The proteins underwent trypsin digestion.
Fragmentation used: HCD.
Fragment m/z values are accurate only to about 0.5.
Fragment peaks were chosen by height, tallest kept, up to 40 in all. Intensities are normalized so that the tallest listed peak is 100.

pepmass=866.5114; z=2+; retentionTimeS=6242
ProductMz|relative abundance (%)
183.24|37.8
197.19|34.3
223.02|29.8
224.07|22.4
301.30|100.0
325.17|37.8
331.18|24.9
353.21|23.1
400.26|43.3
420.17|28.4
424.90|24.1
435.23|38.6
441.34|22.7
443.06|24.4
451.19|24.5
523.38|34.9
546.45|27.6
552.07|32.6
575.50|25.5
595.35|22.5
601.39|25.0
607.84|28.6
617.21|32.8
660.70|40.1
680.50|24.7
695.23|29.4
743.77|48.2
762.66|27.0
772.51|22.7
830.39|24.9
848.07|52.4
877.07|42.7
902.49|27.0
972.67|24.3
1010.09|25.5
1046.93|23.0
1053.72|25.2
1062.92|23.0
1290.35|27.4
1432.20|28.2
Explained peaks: y3 (301.30), y4 (400.26), y10 (1062.92), y12++ (617.21), y14++ (695.23), y15++ (743.77), b4 (443.06)
Interpretation: FVPVGAVVHALELVPGK - very likely
PTMs: none | Calculated monoisotopic mass: 1731.0083 Da | Backbone bonds with an ion: 7 of 16 | Organism: Deinococcus radiodurans | Precursor neutral mass: 1731.008 Da